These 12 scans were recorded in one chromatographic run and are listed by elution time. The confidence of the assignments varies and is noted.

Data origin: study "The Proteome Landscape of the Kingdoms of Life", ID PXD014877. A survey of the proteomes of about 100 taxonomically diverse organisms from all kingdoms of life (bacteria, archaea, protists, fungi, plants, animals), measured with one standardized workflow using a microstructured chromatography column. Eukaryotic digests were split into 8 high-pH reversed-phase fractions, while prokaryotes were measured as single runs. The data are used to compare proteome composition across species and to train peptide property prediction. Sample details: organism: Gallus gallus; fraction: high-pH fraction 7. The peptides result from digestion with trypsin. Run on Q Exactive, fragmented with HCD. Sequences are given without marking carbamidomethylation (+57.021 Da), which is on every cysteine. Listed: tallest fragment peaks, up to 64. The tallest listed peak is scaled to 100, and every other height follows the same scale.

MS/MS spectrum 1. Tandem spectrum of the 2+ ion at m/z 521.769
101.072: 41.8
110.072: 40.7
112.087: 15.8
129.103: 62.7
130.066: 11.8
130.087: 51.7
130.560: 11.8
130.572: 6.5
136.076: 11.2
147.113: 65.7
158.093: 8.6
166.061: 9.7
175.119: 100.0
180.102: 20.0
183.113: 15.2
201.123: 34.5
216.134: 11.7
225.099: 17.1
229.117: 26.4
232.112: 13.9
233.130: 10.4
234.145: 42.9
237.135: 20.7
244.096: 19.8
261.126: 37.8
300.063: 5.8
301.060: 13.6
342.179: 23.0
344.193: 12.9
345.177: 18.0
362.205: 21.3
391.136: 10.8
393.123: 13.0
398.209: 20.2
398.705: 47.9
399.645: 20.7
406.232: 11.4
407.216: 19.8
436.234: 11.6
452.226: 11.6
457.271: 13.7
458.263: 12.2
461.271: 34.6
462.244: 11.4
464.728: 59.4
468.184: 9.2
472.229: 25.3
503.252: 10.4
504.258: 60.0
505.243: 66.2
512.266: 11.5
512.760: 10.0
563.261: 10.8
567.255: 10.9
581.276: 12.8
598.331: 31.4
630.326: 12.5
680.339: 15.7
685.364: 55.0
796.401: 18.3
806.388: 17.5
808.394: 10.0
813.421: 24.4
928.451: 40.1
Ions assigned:
147.113 y1 +K
234.145 y2 +S
362.205 y3 +Q
461.271 y4 +V
598.331 y5 +H
685.364 y6 +S
813.421 y7 +Q
407.216 y7²⁺
928.451 y8 +D
464.728 y8²⁺
229.117 b2 +LD
581.276 b5 +QSH
680.339 b6 +V
808.394 b7 +Q
129.103 y1-H2O
130.087 y1-NH3
216.134 y2-H2O
344.193 y3-H2O
345.177 y3-NH3
796.401 y7-NH3
398.209 y7-H2O²⁺
398.705 y7-NH3²⁺
563.261 b5-H2O
201.123 a2
512.266 prec-H2O²⁺
512.760 prec-NH3²⁺
225.099 internal SH
237.135 internal HV
452.226 internal QSHV
468.184 internal DQSH
101.072 imm. Q
110.072 imm. H
Best candidate: LDQSHVQSK isolated at M+1, 99%
PTMs: none
Molecular formula: C43H72N14O16
Order not fixed by the main ion series: none

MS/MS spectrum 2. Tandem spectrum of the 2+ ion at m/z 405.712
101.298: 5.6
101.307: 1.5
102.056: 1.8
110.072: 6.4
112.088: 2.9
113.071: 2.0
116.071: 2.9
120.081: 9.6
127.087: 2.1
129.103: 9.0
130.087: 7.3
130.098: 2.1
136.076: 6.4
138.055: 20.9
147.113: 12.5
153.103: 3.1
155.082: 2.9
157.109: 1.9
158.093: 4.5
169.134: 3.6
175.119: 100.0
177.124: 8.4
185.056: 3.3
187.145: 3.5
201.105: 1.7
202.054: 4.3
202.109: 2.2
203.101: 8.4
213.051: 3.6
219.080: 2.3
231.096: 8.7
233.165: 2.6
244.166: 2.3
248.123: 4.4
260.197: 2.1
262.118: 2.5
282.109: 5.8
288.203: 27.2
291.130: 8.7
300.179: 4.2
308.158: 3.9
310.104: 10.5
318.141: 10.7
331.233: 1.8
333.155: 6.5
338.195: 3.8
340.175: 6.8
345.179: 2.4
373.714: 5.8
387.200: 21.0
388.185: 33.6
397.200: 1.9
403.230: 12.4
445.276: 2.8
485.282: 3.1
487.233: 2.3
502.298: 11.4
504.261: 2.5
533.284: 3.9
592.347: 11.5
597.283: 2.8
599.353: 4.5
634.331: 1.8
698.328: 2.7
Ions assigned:
147.113 y1 +K
260.197 y2 +L
331.233 y3 +A
445.276 y4 +N
592.347 y5 +F
219.080 b2 +AM[Oxidation]
129.103 y1-H2O
130.087 y1-NH3
155.082 b2-CH4SO
487.233 b5-CH4SO
373.714 prec-CH4SO²⁺
397.200 prec-NH3²⁺
120.081 imm. F
Best candidate: AM[Oxidation]FNALK, 85%
PTMs: oxidation on M2
Molecular formula: C36H59N9O10S
Order not fixed by the main ion series: A1-M2

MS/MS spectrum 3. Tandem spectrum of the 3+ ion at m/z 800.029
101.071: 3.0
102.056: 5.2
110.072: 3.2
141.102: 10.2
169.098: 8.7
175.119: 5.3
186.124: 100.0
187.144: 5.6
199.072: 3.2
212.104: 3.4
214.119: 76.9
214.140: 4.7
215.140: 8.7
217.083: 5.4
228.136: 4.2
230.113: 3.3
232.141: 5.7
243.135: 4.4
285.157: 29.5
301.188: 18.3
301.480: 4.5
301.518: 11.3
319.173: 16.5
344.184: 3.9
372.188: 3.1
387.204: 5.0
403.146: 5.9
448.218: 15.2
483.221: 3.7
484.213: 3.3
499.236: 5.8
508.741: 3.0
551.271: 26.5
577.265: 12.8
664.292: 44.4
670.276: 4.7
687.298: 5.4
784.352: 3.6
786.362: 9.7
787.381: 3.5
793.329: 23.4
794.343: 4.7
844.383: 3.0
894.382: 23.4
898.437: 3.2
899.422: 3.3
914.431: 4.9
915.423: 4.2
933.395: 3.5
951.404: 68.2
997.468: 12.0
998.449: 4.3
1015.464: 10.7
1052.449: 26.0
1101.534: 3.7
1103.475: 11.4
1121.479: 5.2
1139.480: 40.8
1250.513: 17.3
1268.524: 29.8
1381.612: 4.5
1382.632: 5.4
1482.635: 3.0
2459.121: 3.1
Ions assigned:
175.119 y1 +R
232.141 y2 +G
319.173 y3 +S
448.218 y4 +E
577.265 y5 +E
664.292 y6 +S
793.329 y7 +E
894.382 y8 +T
951.404 y9 +G
1052.449 y10 +T
1139.480 y11 +S
1268.524 y12 +E
1381.612 y13 +L
214.119 b2 +NV
285.157 b3 +A
372.188 b4 +S
687.298 b7 +EGE
786.362 b8 +V
914.431 b9 +Q
1015.464 b10 +T
933.395 y9-H2O
1121.479 y11-H2O
1250.513 y12-H2O
483.221 b5-H2O
670.276 b7-NH3
997.468 b10-H2O
998.449 b10-NH3
186.124 a2
187.144 internal TL-CO
199.072 internal SE-H2O
212.104 internal QT-H2O
215.140 internal TL
217.083 internal SE
228.136 internal VQ
230.113 internal QT
243.135 internal LE
344.184 internal TLE
403.146 internal SEGE
101.071 imm. Q
102.056 imm. E
Best candidate: NVASEGEVQTLESTGTESEESGR isolated at M+2, 99%
PTMs: none
Molecular formula: C94H154N28O45
Order not fixed by the main ion series: N1-V2, E5-E7

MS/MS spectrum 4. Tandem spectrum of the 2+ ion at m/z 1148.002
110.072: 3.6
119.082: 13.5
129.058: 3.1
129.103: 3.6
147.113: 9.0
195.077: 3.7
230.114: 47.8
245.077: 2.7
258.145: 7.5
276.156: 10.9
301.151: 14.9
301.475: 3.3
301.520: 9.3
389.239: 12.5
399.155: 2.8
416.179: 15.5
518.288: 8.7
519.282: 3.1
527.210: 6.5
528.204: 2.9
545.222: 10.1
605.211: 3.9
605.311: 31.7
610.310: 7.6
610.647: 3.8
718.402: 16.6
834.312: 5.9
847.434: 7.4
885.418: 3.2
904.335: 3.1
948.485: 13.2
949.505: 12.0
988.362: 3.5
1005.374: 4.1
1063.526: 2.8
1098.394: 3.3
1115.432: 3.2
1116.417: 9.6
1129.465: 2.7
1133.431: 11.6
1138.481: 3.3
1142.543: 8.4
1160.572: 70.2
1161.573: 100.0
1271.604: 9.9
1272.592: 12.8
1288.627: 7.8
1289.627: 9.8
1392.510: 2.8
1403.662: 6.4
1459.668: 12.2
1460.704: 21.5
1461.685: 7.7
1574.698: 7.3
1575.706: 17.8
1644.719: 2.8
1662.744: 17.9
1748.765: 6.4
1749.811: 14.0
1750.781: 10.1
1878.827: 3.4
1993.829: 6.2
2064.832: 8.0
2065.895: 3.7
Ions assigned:
147.113 y1 +K
276.156 y2 +E
389.239 y3 +L
518.288 y4 +E
605.311 y5 +S
718.402 y6 +L
847.434 y7 +E
948.485 y8 +T
1063.526 y9 +D
1160.572 y10 +P
1288.627 y11 +Q
1459.668 y13 +GN
1574.698 y14 +D
1748.765 y16 +SS
230.114 b2 +TQ
301.151 b3 +A
416.179 b4 +D
545.222 b5 +E
834.312 b8 +SSD
1005.374 b10 +GN
1133.431 b11 +Q
129.103 y1-H2O
258.145 y2-H2O
1142.543 y10-H2O
1271.604 y11-NH3
1644.719 y15-NH3
399.155 b4-NH3
527.210 b5-H2O
988.362 b10-NH3
1115.432 b11-H2O
1116.417 b11-NH3
1138.481 prec-NH3²⁺
245.077 internal DE
1161.573 y10 13C
1289.627 y11 13C
1575.706 y14 13C
Best candidate: TQADESSDGNQPDTELSELEK isolated at M+2, 99%
PTMs: none
Molecular formula: C91H145N25O44
Order not fixed by the main ion series: T1-Q2, G9-N10

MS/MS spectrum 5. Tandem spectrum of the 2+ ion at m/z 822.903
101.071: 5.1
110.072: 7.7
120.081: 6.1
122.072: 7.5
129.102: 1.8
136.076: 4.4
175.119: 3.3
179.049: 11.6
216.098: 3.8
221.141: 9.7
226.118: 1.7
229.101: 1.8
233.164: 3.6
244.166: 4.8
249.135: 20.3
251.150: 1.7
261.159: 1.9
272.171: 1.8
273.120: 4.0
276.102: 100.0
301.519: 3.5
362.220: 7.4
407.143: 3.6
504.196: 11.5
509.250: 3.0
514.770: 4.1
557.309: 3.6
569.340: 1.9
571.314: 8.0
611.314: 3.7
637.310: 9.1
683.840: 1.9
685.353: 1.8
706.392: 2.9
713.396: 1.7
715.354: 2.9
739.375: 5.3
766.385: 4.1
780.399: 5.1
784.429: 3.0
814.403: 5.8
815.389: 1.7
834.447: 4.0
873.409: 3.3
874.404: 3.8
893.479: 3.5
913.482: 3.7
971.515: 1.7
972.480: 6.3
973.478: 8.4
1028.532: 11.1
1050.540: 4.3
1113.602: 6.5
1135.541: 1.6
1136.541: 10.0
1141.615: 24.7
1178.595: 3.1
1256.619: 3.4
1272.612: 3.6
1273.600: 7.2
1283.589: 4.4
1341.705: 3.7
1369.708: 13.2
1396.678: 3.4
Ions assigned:
175.119 y1 +R
611.314 y5
873.409 y7 +FD
972.480 y8 +V
1135.541 y9 +Y
1272.612 y10 +H
216.098 b2 +SQ
273.120 b3 +G
509.250 b5 +VH
101.071 imm. Q
110.072 imm. H
120.081 imm. F
136.076 imm. Y
874.404 y7 13C
973.478 y8 13C
1136.541 y9 13C
Best candidate: SQGVHYVFDTTFSR isolated at M+1, 75%

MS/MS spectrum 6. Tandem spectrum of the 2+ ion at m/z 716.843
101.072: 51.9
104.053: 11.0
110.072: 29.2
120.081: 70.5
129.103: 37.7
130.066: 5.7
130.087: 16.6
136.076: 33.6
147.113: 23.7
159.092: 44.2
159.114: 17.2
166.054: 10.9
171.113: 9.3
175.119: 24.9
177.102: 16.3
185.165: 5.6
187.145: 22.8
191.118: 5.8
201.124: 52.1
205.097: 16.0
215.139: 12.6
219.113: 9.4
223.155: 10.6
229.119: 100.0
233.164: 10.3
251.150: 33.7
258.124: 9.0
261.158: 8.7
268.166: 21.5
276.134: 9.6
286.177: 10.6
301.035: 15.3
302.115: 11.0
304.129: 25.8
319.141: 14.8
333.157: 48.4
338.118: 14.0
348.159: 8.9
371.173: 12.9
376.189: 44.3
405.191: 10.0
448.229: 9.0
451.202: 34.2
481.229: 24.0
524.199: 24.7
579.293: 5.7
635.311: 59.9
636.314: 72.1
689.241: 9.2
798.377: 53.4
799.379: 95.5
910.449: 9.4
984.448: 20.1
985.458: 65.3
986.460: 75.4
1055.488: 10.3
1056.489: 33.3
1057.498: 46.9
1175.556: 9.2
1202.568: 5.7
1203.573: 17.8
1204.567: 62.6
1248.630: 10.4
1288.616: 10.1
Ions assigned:
175.119 y1 +R
635.311 y6
798.377 y7 +Y
984.448 y8 +W
1202.568 y10 +FA
229.119 b2 +VE
376.189 b3 +F
1055.488 b9
201.124 a2
348.159 internal EFA
405.191 internal FAW
120.081 imm. F
136.076 imm. Y
159.092 imm. W
636.314 y6 13C
799.379 y7 13C
985.458 y8 13C
986.460 y8 13C2
1056.489 b9 13C
1057.498 b9 13C2
1203.573 y10 13C
1204.567 y10 13C2
Best candidate: VEFAWYGTTSNR isolated at M+2, 99%
PTMs: none
Molecular formula: C65H91N17O20
Order not fixed by the main ion series: V1-E2, G7-T9, S10-N11

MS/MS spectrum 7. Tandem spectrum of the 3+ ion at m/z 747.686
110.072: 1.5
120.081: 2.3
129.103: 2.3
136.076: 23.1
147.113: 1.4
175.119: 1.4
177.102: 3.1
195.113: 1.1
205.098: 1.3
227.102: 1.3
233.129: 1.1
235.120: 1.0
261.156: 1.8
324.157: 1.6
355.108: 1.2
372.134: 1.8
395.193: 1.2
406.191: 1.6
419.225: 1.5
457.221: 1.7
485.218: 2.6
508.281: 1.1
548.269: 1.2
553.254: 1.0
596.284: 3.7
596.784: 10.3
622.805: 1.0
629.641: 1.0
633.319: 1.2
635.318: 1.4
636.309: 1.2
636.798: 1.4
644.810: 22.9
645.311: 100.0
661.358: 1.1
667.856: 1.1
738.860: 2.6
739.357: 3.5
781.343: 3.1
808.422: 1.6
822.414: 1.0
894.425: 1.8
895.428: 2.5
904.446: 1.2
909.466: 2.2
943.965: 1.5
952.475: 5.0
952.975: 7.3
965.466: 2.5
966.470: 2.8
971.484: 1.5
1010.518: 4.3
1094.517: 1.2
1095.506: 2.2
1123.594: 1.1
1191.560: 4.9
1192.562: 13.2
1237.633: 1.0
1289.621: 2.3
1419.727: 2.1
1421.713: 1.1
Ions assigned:
147.113 y1 +K
261.156 y2 +N
419.225 y4 +SA
548.269 y5 +E
661.358 y6 +L
808.422 y7 +F
971.484 y8 +Y
1419.727 y12
822.414 y14²⁺ +SH
952.475 y16²⁺ +PY
635.318 y16³⁺
129.103 y1-H2O
895.428 y15-NH3²⁺
943.965 y16-NH3²⁺
110.072 imm. H
120.081 imm. F
136.076 imm. Y
952.975 y16²⁺ 13C
Best candidate: DGYPYSHPHTLYFLESANK isolated at M+2, 99%
PTMs: none
Molecular formula: C104H143N25O31
Order not fixed by the main ion series: D1-Y3, P4-Y5, S6-H7, P8-L11, S16-A17

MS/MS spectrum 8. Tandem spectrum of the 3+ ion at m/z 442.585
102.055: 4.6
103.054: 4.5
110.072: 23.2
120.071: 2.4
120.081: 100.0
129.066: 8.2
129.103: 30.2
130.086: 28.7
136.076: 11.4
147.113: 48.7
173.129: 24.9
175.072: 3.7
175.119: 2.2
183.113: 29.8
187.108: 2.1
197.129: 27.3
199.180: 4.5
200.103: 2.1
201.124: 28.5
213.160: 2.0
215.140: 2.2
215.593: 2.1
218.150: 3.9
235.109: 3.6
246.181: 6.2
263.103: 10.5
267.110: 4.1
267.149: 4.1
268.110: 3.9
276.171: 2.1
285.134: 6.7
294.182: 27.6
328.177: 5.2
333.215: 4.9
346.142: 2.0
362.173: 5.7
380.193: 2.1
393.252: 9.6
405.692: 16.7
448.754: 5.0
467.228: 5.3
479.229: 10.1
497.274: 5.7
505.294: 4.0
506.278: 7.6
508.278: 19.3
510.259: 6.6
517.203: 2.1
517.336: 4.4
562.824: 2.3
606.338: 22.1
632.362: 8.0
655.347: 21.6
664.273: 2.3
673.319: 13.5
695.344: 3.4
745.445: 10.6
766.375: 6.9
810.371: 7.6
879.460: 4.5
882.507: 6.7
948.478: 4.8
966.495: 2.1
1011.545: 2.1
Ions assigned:
147.113 y1 +K
246.181 y2 +V
333.215 y3 +S
517.336 y5 +AL
632.362 y6 +D
745.445 y7 +I
882.507 y8 +H
1011.545 y9 +E
506.278 y9²⁺
562.824 y10²⁺ +L
606.338 y11²⁺ +S
201.124 b2 +IS
879.460 b8
129.103 y1-H2O
130.086 y1-NH3
215.140 y4-NH3²⁺
497.274 y9-H2O²⁺
183.113 b2-H2O
173.129 a2
380.193 internal LEH
467.228 internal SLEH
102.055 imm. E
110.072 imm. H
Best candidate: ISLEHIDALSVK isolated at M+1, 90%
PTMs: none
Molecular formula: C59H101N15O19
Order not fixed by the main ion series: none

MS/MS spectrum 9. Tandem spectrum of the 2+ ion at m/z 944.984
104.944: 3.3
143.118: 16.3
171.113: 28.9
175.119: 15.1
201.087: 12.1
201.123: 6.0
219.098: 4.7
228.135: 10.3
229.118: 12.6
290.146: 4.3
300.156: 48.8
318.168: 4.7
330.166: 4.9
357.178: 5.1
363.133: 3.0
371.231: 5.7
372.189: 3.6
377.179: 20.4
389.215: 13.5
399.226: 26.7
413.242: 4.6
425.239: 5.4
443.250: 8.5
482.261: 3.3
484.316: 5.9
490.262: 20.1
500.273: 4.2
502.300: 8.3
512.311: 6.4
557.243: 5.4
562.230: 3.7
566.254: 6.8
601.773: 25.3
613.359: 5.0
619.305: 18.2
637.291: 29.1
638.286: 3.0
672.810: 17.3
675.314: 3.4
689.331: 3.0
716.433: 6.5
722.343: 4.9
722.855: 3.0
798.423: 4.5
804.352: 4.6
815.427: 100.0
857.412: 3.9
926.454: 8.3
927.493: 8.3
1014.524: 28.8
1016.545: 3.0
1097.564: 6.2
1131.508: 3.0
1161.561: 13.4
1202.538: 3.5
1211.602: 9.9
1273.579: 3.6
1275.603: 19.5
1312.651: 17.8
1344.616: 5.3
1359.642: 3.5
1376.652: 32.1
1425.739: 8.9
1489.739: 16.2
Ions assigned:
175.119 y1 +R
290.146 y2 +D
377.179 y3 +S
490.262 y4 +L
619.305 y5 +E
815.427 y7 +PV
1014.524 y9 +AQ
1161.561 y10 +M[Oxidation]
1275.603 y11 +N
1376.652 y12 +T
1489.739 y13 +L
171.113 b2 +GI
300.156 b3 +E
399.226 b4 +V
512.311 b5 +L
613.359 b6 +T
926.454 y8-NH3
1097.564 y10-CH4SO
1211.602 y11-CH4SO
1312.651 y12-CH4SO
1425.739 y13-CH4SO
857.412 b8-NH3
143.118 a2
371.231 a4
484.316 a5
201.123 internal LS
229.118 internal EV
330.166 internal ELS
363.133 internal TNM[Oxidation]
443.250 internal EVLT
Best candidate: GIEVLTNM[Oxidation]AQPVELSDR isolated at M+1, 90%
PTMs: oxidation on M8
Molecular formula: C79H134N22O29S
Order not fixed by the main ion series: G1-I2, A9-Q10, P11-V12

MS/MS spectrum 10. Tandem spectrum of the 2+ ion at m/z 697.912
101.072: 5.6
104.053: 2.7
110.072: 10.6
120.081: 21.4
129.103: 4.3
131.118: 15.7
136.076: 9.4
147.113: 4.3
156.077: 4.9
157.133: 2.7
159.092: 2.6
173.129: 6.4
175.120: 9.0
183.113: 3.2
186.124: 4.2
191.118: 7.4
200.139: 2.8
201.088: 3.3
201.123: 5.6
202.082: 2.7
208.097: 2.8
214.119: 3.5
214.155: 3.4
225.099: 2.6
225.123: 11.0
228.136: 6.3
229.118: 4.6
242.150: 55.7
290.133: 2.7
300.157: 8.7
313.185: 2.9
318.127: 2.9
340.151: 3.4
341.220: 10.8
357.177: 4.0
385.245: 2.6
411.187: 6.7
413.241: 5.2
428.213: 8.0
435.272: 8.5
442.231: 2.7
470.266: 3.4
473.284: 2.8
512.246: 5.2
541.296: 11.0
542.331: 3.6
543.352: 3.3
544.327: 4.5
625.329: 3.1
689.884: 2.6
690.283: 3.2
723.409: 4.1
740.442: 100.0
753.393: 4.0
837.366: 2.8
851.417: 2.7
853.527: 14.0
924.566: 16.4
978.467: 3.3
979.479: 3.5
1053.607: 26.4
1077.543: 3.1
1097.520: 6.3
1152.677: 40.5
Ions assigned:
175.120 y1 +R
473.284 y4 +LQG
544.327 y5 +A
740.442 y7 +PV
853.527 y8 +I
924.566 y9 +A
1053.607 y10 +E
1152.677 y11 +V
242.150 b2 +IQ
341.220 b3 +V
470.266 b4 +E
541.296 b5 +A
723.409 y7-NH3
225.123 b2-NH3
214.155 a2
200.139 internal QV-CO
201.088 internal EA
201.123 internal VE-CO
228.136 internal QV
229.118 internal VE
300.157 internal VEA
313.185 internal ALQ
357.177 internal QVE
413.241 internal VEAI
428.213 internal QVEA
101.072 imm. Q
Best candidate: IQVEAIPVALQGR isolated at M+1, 99%
PTMs: none
Molecular formula: C62H108N18O18
Order not fixed by the main ion series: I1-Q2, P7-V8, L10-G12

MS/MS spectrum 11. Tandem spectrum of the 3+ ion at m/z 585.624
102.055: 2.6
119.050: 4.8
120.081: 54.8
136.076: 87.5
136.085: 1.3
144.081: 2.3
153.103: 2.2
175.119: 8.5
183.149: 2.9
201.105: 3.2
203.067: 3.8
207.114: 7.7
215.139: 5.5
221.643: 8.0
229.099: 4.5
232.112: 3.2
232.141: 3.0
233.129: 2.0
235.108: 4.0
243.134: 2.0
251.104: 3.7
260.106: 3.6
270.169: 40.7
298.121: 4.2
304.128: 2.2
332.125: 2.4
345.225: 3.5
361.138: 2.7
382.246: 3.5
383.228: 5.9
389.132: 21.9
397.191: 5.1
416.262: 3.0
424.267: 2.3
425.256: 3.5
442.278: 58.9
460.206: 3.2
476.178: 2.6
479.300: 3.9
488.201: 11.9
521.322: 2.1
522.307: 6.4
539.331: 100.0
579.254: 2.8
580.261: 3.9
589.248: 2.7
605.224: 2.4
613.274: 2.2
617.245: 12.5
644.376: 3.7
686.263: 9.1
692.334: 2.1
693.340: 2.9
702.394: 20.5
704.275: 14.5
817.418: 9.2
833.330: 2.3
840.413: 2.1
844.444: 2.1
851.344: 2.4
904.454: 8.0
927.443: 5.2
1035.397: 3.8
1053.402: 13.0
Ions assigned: -
Best candidate: unassigned

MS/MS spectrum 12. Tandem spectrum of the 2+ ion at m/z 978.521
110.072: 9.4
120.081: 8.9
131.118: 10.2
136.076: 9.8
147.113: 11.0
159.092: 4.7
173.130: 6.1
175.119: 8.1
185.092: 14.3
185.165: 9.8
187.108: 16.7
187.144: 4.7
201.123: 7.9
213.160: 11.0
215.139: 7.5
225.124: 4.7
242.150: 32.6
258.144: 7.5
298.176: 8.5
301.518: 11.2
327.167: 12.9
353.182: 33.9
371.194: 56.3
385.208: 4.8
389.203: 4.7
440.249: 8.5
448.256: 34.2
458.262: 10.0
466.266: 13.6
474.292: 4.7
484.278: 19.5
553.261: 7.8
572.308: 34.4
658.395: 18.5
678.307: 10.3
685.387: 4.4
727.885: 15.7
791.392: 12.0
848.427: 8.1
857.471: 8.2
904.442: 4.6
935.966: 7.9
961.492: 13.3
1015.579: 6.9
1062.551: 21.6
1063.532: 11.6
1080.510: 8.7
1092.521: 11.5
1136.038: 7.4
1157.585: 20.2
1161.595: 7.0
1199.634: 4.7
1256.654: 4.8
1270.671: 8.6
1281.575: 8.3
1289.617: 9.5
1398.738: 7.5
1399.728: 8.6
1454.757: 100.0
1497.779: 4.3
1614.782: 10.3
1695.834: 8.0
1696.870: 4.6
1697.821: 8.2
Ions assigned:
147.113 y1 +K
1157.585 y10
1256.654 y11 +V
1454.757 y13 +PT
727.885 y13²⁺
187.108 b2 +SV
389.203 b4 +TT
371.194 b4-H2O
484.278 b5-H2O
1199.634 b12-NH3
258.144 internal TVG
298.176 internal PTV
120.081 imm. F
136.076 imm. Y
Best candidate: SVTTIPTVGFNVETVTYK, 90%
PTMs: none
Molecular formula: C89H142N20O29
Order not fixed by the main ion series: S1-V2, P6-T7, G9-Y17